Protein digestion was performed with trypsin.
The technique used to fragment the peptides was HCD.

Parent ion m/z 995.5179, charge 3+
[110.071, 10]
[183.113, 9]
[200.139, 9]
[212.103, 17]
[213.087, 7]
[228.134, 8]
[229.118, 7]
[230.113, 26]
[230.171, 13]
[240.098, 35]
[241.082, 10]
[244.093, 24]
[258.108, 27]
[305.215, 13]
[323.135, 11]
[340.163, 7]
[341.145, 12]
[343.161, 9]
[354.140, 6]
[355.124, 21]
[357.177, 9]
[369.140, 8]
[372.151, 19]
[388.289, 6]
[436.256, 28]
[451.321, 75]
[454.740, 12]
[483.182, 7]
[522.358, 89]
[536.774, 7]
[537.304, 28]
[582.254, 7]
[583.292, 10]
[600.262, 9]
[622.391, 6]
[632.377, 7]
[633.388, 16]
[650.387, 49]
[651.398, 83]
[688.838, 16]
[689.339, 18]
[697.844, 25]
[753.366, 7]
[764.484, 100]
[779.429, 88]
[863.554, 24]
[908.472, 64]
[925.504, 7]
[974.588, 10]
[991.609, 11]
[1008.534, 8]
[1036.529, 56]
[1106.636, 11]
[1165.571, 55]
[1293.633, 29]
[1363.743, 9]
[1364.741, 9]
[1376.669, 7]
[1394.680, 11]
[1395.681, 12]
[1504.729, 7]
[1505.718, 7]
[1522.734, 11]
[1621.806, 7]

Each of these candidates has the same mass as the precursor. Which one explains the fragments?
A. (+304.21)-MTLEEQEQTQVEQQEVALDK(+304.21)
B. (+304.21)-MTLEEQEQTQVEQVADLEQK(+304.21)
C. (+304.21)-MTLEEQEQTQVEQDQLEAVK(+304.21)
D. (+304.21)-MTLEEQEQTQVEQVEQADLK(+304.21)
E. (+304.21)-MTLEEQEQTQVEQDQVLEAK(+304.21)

Option: E; peptide: (+304.21)-MTLEEQEQTQVEQDQVLEAK(+304.21).

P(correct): 0.99
Peak labels: 200.139 int(QV-CO), 212.103 int(QT-H2O), 228.134 int(QV), 229.118 int(VE), 230.113 int(QT), 240.098 int(EQ-H2O), 244.093 int(QD), 258.108 int(EQ), 305.215 tag ion, 343.161 int(DQV), 357.177 int(QVE), 372.151 int(QDQ), 436.256 b1, 451.321 y1, 522.358 y2, 537.304 b2, 622.391 a3, 632.377 b3-H2O, 633.388 y3-H2O, 650.387 b3, 651.398 y3, 764.484 y4, 779.429 b4, 863.554 y5, 908.472 b5, 974.588 y6-NH3, 991.609 y6, 1008.534 a6, 1036.529 b6, 1106.636 y7, 1165.571 b7, 1293.633 b8, 1363.743 y9, 1364.741 y9 isotope, 1376.669 b9-H2O, 1394.680 b9, 1395.681 b9 isotope, 1504.729 b10-H2O, 1505.718 b10-NH3, 1522.734 b10, 1621.806 b11